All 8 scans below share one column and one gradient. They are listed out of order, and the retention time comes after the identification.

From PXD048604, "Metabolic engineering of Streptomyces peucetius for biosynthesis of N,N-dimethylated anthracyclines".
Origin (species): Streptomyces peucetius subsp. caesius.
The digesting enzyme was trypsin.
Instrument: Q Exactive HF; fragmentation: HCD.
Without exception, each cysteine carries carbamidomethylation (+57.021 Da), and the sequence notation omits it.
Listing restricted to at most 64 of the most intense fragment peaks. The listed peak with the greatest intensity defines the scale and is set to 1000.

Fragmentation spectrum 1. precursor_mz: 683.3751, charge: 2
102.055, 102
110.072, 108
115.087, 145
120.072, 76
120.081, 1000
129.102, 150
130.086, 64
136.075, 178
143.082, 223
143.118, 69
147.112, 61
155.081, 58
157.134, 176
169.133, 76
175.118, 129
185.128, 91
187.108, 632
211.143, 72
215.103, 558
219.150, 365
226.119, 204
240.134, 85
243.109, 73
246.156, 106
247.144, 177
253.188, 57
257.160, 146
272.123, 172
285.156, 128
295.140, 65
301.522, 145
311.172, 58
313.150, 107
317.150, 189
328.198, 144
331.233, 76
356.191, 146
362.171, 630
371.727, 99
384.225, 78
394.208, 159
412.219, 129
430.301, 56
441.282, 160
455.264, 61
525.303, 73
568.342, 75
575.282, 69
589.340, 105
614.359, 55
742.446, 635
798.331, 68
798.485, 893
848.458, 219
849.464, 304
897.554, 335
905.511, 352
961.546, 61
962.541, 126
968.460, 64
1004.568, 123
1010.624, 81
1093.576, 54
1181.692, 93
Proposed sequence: DVFVYPQSVIAK (confident, 99%)
Assignments:
102.055, 102 <unknown>
110.072, 108 <unknown>
115.087, 145 <unknown>
120.072, 76 <unknown>
120.081, 1000 <imm F>
129.102, 150 <y_1-H2O>
130.086, 64 <y_1-NH3>
136.075, 178 <imm Y>
143.082, 223 <unknown>
143.118, 69 <unknown>
147.112, 61 <y_1>
155.081, 58 <unknown>
157.134, 176 <unknown>
169.133, 76 <unknown>
175.118, 129 <unknown>
185.128, 91 <unknown>
187.108, 632 <a_2>
211.143, 72 <unknown>
215.103, 558 <b_2>
219.150, 365 <unknown>
226.119, 204 <unknown>
240.134, 85 <unknown>
243.109, 73 <unknown>
246.156, 106 <unknown>
247.144, 177 <unknown>
253.188, 57 <unknown>
257.160, 146 <unknown>
272.123, 172 <unknown>
285.156, 128 <unknown>
295.140, 65 <int(PQS-H2O)>
301.522, 145 <unknown>
311.172, 58 <unknown>
313.150, 107 <int(PQS)>
317.150, 189 <unknown>
328.198, 144 <unknown>
331.233, 76 <y_3>
356.191, 146 <unknown>
362.171, 630 <b_3>
371.727, 99 <y_7^2>
384.225, 78 <unknown>
394.208, 159 <unknown>
412.219, 129 <int(PQSV)>
430.301, 56 <y_4>
441.282, 160 <unknown>
455.264, 61 <unknown>
525.303, 73 <int(PQSVI)>
568.342, 75 <unknown>
575.282, 69 <unknown>
589.340, 105 <unknown>
614.359, 55 <unknown>
742.446, 635 <y_7>
798.331, 68 <unknown>
798.485, 893 <unknown>
848.458, 219 <unknown>
849.464, 304 <unknown>
897.554, 335 <unknown>
905.511, 352 <y_8>
961.546, 61 <unknown>
962.541, 126 <unknown>
968.460, 64 <unknown>
1004.568, 123 <y_9>
1010.624, 81 <unknown>
1093.576, 54 <unknown>
1181.692, 93 <unknown>
Probable second peptide in the scan: ALGGGIVPVSAVVAR (2+), giving y_1 175.118, b_2 185.128, y_2 246.156, b_5 356.191, b_7 568.342, y_8 798.485, y_9 897.554, y_13 1181.692
Elution time: 50.3 minutes

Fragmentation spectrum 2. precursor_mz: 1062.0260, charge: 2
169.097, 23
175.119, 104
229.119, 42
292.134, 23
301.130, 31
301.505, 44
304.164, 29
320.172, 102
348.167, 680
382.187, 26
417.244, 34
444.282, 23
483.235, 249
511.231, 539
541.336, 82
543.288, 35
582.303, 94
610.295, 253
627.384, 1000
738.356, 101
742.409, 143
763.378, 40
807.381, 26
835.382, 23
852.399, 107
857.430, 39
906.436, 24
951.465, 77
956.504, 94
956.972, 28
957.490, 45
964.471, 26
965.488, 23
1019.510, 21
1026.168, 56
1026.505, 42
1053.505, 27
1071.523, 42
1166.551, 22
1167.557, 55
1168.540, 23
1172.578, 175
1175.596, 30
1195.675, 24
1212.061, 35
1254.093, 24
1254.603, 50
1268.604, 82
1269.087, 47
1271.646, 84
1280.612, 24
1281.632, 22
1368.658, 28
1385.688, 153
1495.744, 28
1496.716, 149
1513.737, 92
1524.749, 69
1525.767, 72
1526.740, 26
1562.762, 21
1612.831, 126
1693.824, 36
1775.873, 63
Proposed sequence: [-17.0265]-QVHYVQNVTDVDDPLLER (confident, 99%)
Assignments:
169.097, 23 <unknown>
175.119, 104 <y_1>
229.119, 42 <unknown>
292.134, 23 <unknown>
301.130, 31 <int(HY)>
301.505, 44 <unknown>
304.164, 29 <y_2>
320.172, 102 <a_3>
348.167, 680 <b_3>
382.187, 26 <unknown>
417.244, 34 <y_3>
444.282, 23 <unknown>
483.235, 249 <a_4>
511.231, 539 <b_4>
541.336, 82 <unknown>
543.288, 35 <unknown>
582.303, 94 <a_5>
610.295, 253 <b_5>
627.384, 1000 <y_5>
738.356, 101 <b_6>
742.409, 143 <y_6>
763.378, 40 <unknown>
807.381, 26 <unknown>
835.382, 23 <b_7-NH3>
852.399, 107 <b_7>
857.430, 39 <y_7>
906.436, 24 <unknown>
951.465, 77 <b_8>
956.504, 94 <y_8>
956.972, 28 <y_16^2>
957.490, 45 <unknown>
964.471, 26 <unknown>
965.488, 23 <unknown>
1019.510, 21 <unknown>
1026.168, 56 <unknown>
1026.505, 42 <unknown>
1053.505, 27 <precursor-NH3^2>
1071.523, 42 <y_9>
1166.551, 22 <unknown>
1167.557, 55 <b_10>
1168.540, 23 <unknown>
1172.578, 175 <y_10>
1175.596, 30 <unknown>
1195.675, 24 <unknown>
1212.061, 35 <unknown>
1254.093, 24 <unknown>
1254.603, 50 <y_11-NH3>
1268.604, 82 <unknown>
1269.087, 47 <unknown>
1271.646, 84 <y_11>
1280.612, 24 <unknown>
1281.632, 22 <unknown>
1368.658, 28 <y_12-NH3>
1385.688, 153 <y_12>
1495.744, 28 <y_13-H2O>
1496.716, 149 <y_13-NH3>
1513.737, 92 <y_13>
1524.749, 69 <unknown>
1525.767, 72 <unknown>
1526.740, 26 <unknown>
1562.762, 21 <unknown>
1612.831, 126 <y_14>
1693.824, 36 <unknown>
1775.873, 63 <y_15>
Elution time: 53.0 minutes

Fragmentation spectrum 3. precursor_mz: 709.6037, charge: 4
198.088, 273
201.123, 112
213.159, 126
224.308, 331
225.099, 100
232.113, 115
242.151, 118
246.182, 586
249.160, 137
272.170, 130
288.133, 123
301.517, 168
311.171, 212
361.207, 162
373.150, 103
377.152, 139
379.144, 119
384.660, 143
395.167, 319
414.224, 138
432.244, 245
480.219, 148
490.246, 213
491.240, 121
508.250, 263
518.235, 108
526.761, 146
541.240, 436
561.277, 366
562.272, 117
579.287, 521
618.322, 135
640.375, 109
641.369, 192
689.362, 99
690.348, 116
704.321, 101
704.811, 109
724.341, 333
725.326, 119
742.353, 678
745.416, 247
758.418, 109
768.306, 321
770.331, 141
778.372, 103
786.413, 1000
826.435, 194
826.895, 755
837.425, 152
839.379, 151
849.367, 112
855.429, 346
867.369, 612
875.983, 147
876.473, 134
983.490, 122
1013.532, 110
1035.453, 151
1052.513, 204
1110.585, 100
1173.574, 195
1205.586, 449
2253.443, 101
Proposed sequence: EQHLAYIQSLPSASHCQVPAWADVK (confident, 99%)
Assignments:
198.088, 273 <b_3^2>
201.123, 112 <int(SL)>
213.159, 126 <unknown>
224.308, 331 <unknown>
225.099, 100 <int(SH)>
232.113, 115 <unknown>
242.151, 118 <int(IQ)>
246.182, 586 <y_2>
249.160, 137 <unknown>
272.170, 130 <unknown>
288.133, 123 <unknown>
301.517, 168 <unknown>
311.171, 212 <unknown>
361.207, 162 <y_3>
373.150, 103 <int(WAD)>
377.152, 139 <b_3-H2O>
379.144, 119 <unknown>
384.660, 143 <unknown>
395.167, 319 <b_3>
414.224, 138 <unknown>
432.244, 245 <y_4>
480.219, 148 <int(PSASH)>
490.246, 213 <y_13^3>
491.240, 121 <unknown>
508.250, 263 <b_4>
518.235, 108 <unknown>
526.761, 146 <b_9-H2O^2>
541.240, 436 <int(PAWAD)>
561.277, 366 <b_5-H2O>
562.272, 117 <unknown>
579.287, 521 <b_5>
618.322, 135 <y_5>
640.375, 109 <unknown>
641.369, 192 <unknown>
689.362, 99 <y_6>
690.348, 116 <unknown>
704.321, 101 <unknown>
704.811, 109 <unknown>
724.341, 333 <b_6-H2O>
725.326, 119 <b_6-NH3>
742.353, 678 <b_6>
745.416, 247 <unknown>
758.418, 109 <unknown>
768.306, 321 <unknown>
770.331, 141 <unknown>
778.372, 103 <y_14^2>
786.413, 1000 <y_7>
826.435, 194 <unknown>
826.895, 755 <y_15^2>
837.425, 152 <b_7-H2O>
839.379, 151 <unknown>
849.367, 112 <unknown>
855.429, 346 <b_7>
867.369, 612 <unknown>
875.983, 147 <unknown>
876.473, 134 <unknown>
983.490, 122 <b_8>
1013.532, 110 <y_9>
1035.453, 151 <unknown>
1052.513, 204 <b_9-H2O>
1110.585, 100 <unknown>
1173.574, 195 <y_10>
1205.586, 449 <unknown>
2253.443, 101 <unknown>
Elution time: 49.3 minutes

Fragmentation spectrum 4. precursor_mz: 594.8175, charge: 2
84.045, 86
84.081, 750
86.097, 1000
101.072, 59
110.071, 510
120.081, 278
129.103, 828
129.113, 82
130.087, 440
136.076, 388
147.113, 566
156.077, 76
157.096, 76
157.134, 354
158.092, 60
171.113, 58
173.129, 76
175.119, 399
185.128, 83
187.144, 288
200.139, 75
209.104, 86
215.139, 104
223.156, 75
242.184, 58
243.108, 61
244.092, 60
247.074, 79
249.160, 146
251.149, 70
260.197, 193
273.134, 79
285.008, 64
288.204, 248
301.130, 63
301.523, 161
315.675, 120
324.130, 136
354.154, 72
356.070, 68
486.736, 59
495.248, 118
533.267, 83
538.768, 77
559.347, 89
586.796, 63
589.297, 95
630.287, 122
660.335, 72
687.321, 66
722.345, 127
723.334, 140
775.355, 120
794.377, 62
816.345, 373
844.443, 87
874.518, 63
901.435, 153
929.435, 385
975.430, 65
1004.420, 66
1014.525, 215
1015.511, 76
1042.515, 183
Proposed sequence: GVSDRDGELLK (confident, 98%)
Assignments:
84.045, 86 <imm E-H2O>
84.081, 750 <imm K-NH3>
86.097, 1000 <imm L/I>
101.072, 59 <unknown>
110.071, 510 <unknown>
120.081, 278 <unknown>
129.103, 828 <a_2>
129.113, 82 <imm R>
130.087, 440 <y_1-NH3>
136.076, 388 <unknown>
147.113, 566 <y_1>
156.077, 76 <unknown>
157.096, 76 <b_2>
157.134, 354 <unknown>
158.092, 60 <unknown>
171.113, 58 <unknown>
173.129, 76 <unknown>
175.119, 399 <unknown>
185.128, 83 <unknown>
187.144, 288 <unknown>
200.139, 75 <unknown>
209.104, 86 <unknown>
215.139, 104 <unknown>
223.156, 75 <unknown>
242.184, 58 <unknown>
243.108, 61 <unknown>
244.092, 60 <unknown>
247.074, 79 <unknown>
249.160, 146 <unknown>
251.149, 70 <unknown>
260.197, 193 <y_2>
273.134, 79 <unknown>
285.008, 64 <unknown>
288.204, 248 <unknown>
301.130, 63 <unknown>
301.523, 161 <unknown>
315.675, 120 <unknown>
324.130, 136 <unknown>
354.154, 72 <unknown>
356.070, 68 <unknown>
486.736, 59 <unknown>
495.248, 118 <unknown>
533.267, 83 <unknown>
538.768, 77 <unknown>
559.347, 89 <y_5>
586.796, 63 <unknown>
589.297, 95 <unknown>
630.287, 122 <b_6>
660.335, 72 <unknown>
687.321, 66 <unknown>
722.345, 127 <unknown>
723.334, 140 <unknown>
775.355, 120 <unknown>
794.377, 62 <unknown>
816.345, 373 <b_8>
844.443, 87 <unknown>
874.518, 63 <unknown>
901.435, 153 <a_9>
929.435, 385 <b_9>
975.430, 65 <unknown>
1004.420, 66 <unknown>
1014.525, 215 <y_9-H2O>
1015.511, 76 <y_9-NH3>
1042.515, 183 <b_10>
Elution time: 25.5 minutes

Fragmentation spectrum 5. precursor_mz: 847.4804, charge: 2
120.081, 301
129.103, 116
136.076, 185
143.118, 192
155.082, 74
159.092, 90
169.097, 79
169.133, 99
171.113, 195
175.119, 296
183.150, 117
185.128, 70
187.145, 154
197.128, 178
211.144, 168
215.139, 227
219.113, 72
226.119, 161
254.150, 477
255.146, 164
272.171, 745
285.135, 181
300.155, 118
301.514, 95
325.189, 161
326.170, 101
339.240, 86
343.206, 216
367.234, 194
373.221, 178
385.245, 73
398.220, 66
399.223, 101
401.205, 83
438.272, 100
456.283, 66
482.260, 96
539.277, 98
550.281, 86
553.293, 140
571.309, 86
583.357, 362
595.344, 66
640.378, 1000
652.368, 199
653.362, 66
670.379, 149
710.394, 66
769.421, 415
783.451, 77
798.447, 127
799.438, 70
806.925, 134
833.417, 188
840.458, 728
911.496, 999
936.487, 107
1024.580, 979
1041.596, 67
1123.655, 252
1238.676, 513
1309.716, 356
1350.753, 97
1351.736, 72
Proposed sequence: GLTLADVLAAEGPLTPR (confident, 99%)
Assignments:
120.081, 301 <unknown>
129.103, 116 <unknown>
136.076, 185 <unknown>
143.118, 192 <a_2>
155.082, 74 <int(GP)>
159.092, 90 <unknown>
169.097, 79 <unknown>
169.133, 99 <unknown>
171.113, 195 <b_2>
175.119, 296 <y_1>
183.150, 117 <int(PL-CO)>
185.128, 70 <int(LA)>
187.145, 154 <int(LT-CO)>
197.128, 178 <int(LT-H2O)>
211.144, 168 <int(PL)>
215.139, 227 <int(LT)>
219.113, 72 <unknown>
226.119, 161 <unknown>
254.150, 477 <b_3-H2O>
255.146, 164 <y_2-NH3>
272.171, 745 <y_2>
285.135, 181 <unknown>
300.155, 118 <int(LAD)>
301.514, 95 <unknown>
325.189, 161 <unknown>
326.170, 101 <unknown>
339.240, 86 <unknown>
343.206, 216 <unknown>
367.234, 194 <b_4-H2O>
373.221, 178 <y_3>
385.245, 73 <b_4>
398.220, 66 <unknown>
399.223, 101 <int(LADV)>
401.205, 83 <int(TLAD)>
438.272, 100 <b_5-H2O>
456.283, 66 <b_5>
482.260, 96 <unknown>
539.277, 98 <unknown>
550.281, 86 <unknown>
553.293, 140 <unknown>
571.309, 86 <b_6>
583.357, 362 <y_5>
595.344, 66 <unknown>
640.378, 1000 <y_6>
652.368, 199 <b_7-H2O>
653.362, 66 <unknown>
670.379, 149 <b_7>
710.394, 66 <unknown>
769.421, 415 <y_7>
783.451, 77 <unknown>
798.447, 127 <unknown>
799.438, 70 <unknown>
806.925, 134 <unknown>
833.417, 188 <unknown>
840.458, 728 <y_8>
911.496, 999 <y_9>
936.487, 107 <unknown>
1024.580, 979 <y_10>
1041.596, 67 <unknown>
1123.655, 252 <y_11>
1238.676, 513 <y_12>
1309.716, 356 <y_13>
1350.753, 97 <unknown>
1351.736, 72 <unknown>
Elution time: 65.3 minutes

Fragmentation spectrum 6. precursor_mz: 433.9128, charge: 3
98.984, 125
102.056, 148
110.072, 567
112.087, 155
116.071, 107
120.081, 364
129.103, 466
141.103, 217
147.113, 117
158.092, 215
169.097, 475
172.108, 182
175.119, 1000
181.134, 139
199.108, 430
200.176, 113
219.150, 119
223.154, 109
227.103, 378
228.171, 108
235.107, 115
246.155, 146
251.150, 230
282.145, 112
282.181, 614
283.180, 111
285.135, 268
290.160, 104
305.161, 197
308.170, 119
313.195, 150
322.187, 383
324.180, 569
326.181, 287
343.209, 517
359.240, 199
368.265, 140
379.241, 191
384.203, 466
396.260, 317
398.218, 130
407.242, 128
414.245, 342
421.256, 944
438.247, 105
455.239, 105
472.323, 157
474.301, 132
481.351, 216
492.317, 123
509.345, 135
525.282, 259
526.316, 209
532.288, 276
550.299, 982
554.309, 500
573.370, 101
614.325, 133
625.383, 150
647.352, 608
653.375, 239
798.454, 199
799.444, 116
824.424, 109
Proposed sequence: VFHLGVPEVFR (confident, 99%)
Assignments:
98.984, 125 <unknown>
102.056, 148 <imm E>
110.072, 567 <imm H>
112.087, 155 <imm R-NH3>
116.071, 107 <unknown>
120.081, 364 <imm F>
129.103, 466 <unknown>
141.103, 217 <unknown>
147.113, 117 <unknown>
158.092, 215 <y_1-NH3>
169.097, 475 <unknown>
172.108, 182 <unknown>
175.119, 1000 <y_1>
181.134, 139 <unknown>
199.108, 430 <int(PE-CO)>
200.176, 113 <unknown>
219.150, 119 <a_2>
223.154, 109 <int(HL-CO)>
227.103, 378 <int(PE)>
228.171, 108 <unknown>
235.107, 115 <unknown>
246.155, 146 <unknown>
251.150, 230 <int(HL)>
282.145, 112 <unknown>
282.181, 614 <unknown>
283.180, 111 <unknown>
285.135, 268 <int(FH)>
290.160, 104 <unknown>
305.161, 197 <y_2-NH3>
308.170, 119 <int(HLG)>
313.195, 150 <unknown>
322.187, 383 <y_2>
324.180, 569 <y_5^2>
326.181, 287 <unknown>
343.209, 517 <unknown>
359.240, 199 <unknown>
368.265, 140 <unknown>
379.241, 191 <unknown>
384.203, 466 <b_3>
396.260, 317 <unknown>
398.218, 130 <int(FHL)>
407.242, 128 <int(HLGV)>
414.245, 342 <unknown>
421.256, 944 <y_3>
438.247, 105 <unknown>
455.239, 105 <int(FHLG)>
472.323, 157 <unknown>
474.301, 132 <unknown>
481.351, 216 <unknown>
492.317, 123 <unknown>
509.345, 135 <unknown>
525.282, 259 <unknown>
526.316, 209 <a_5>
532.288, 276 <y_4-H2O>
550.299, 982 <y_4>
554.309, 500 <b_5>
573.370, 101 <unknown>
614.325, 133 <unknown>
625.383, 150 <a_6>
647.352, 608 <y_5>
653.375, 239 <b_6>
798.454, 199 <unknown>
799.444, 116 <unknown>
824.424, 109 <unknown>
Elution time: 54.2 minutes

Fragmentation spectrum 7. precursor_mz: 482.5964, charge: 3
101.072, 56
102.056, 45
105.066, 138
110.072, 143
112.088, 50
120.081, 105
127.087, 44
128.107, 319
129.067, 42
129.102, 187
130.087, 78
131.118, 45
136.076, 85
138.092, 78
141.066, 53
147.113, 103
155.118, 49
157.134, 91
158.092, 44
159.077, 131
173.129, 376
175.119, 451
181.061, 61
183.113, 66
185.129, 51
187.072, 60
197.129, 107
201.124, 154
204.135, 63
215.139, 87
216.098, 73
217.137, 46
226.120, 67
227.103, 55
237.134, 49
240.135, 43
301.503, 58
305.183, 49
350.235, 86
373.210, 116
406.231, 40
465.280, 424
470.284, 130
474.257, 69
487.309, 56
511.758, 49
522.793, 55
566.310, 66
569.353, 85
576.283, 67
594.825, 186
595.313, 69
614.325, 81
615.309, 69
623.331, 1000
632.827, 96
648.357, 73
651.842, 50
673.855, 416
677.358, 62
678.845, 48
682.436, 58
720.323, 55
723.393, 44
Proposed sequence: VTGGSDTELVGVRR (confident, 99%)
Assignments:
101.072, 56 <unknown>
102.056, 45 <imm E>
105.066, 138 <unknown>
110.072, 143 <unknown>
112.088, 50 <imm R-NH3>
120.081, 105 <unknown>
127.087, 44 <unknown>
128.107, 319 <unknown>
129.067, 42 <unknown>
129.102, 187 <unknown>
130.087, 78 <unknown>
131.118, 45 <unknown>
136.076, 85 <unknown>
138.092, 78 <unknown>
141.066, 53 <int(TG-H2O)>
147.113, 103 <unknown>
155.118, 49 <unknown>
157.134, 91 <unknown>
158.092, 44 <y_1-NH3>
159.077, 131 <int(TG)>
173.129, 376 <a_2>
175.119, 451 <y_1>
181.061, 61 <unknown>
183.113, 66 <b_2-H2O>
185.129, 51 <unknown>
187.072, 60 <unknown>
197.129, 107 <unknown>
201.124, 154 <b_2>
204.135, 63 <unknown>
215.139, 87 <unknown>
216.098, 73 <int(TGG)>
217.137, 46 <unknown>
226.120, 67 <unknown>
227.103, 55 <unknown>
237.134, 49 <unknown>
240.135, 43 <b_3-H2O>
301.503, 58 <unknown>
305.183, 49 <unknown>
350.235, 86 <y_6^2>
373.210, 116 <unknown>
406.231, 40 <unknown>
465.280, 424 <y_8^2>
470.284, 130 <y_4-NH3>
474.257, 69 <unknown>
487.309, 56 <y_4>
511.758, 49 <unknown>
522.793, 55 <y_9^2>
566.310, 66 <y_10^2>
569.353, 85 <y_5-NH3>
576.283, 67 <unknown>
594.825, 186 <y_11^2>
595.313, 69 <unknown>
614.325, 81 <y_12-H2O^2>
615.309, 69 <unknown>
623.331, 1000 <y_12^2>
632.827, 96 <unknown>
648.357, 73 <unknown>
651.842, 50 <unknown>
673.855, 416 <y_13^2>
677.358, 62 <unknown>
678.845, 48 <unknown>
682.436, 58 <y_6-NH3>
720.323, 55 <unknown>
723.393, 44 <precursor^2>
Elution time: 27.0 minutes

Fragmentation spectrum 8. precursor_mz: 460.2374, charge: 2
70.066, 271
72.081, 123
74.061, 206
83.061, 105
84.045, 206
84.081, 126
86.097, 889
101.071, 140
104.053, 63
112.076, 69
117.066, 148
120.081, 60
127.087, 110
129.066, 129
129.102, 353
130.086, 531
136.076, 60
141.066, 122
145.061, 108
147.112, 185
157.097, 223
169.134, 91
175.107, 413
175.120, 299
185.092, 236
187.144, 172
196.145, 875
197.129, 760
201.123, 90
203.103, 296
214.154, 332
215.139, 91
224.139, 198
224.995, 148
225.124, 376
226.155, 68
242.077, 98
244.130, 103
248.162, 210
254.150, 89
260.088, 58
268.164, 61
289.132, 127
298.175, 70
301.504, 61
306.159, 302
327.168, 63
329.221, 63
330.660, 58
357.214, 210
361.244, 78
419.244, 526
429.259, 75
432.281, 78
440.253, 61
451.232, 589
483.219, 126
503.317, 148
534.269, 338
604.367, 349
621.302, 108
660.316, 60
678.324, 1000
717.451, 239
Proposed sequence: QLGSDIMR (confident, 99%)
Assignments:
70.066, 271 <unknown>
72.081, 123 <unknown>
74.061, 206 <unknown>
83.061, 105 <unknown>
84.045, 206 <imm Q-NH3>
84.081, 126 <unknown>
86.097, 889 <imm L/I>
101.071, 140 <a_1>
104.053, 63 <imm M>
112.076, 69 <unknown>
117.066, 148 <unknown>
120.081, 60 <unknown>
127.087, 110 <unknown>
129.066, 129 <unknown>
129.102, 353 <unknown>
130.086, 531 <unknown>
136.076, 60 <unknown>
141.066, 122 <unknown>
145.061, 108 <unknown>
147.112, 185 <unknown>
157.097, 223 <unknown>
169.134, 91 <unknown>
175.107, 413 <unknown>
175.120, 299 <y_1>
185.092, 236 <unknown>
187.144, 172 <unknown>
196.145, 875 <unknown>
197.129, 760 <unknown>
201.123, 90 <unknown>
203.103, 296 <unknown>
214.154, 332 <a_2>
215.139, 91 <unknown>
224.139, 198 <b_2-H2O>
224.995, 148 <unknown>
225.124, 376 <b_2-NH3>
226.155, 68 <unknown>
242.077, 98 <int(GSD-H2O)>
244.130, 103 <unknown>
248.162, 210 <unknown>
254.150, 89 <unknown>
260.088, 58 <int(GSD)>
268.164, 61 <unknown>
289.132, 127 <y_2-NH3>
298.175, 70 <unknown>
301.504, 61 <unknown>
306.159, 302 <y_2>
327.168, 63 <unknown>
329.221, 63 <unknown>
330.660, 58 <y_6-H2O^2>
357.214, 210 <unknown>
361.244, 78 <unknown>
419.244, 526 <y_3>
429.259, 75 <unknown>
432.281, 78 <unknown>
440.253, 61 <unknown>
451.232, 589 <precursor-H2O^2>
483.219, 126 <b_5-H2O>
503.317, 148 <unknown>
534.269, 338 <y_4>
604.367, 349 <unknown>
621.302, 108 <y_5>
660.316, 60 <y_6-H2O>
678.324, 1000 <y_6>
717.451, 239 <unknown>
Elution time: 31.5 minutes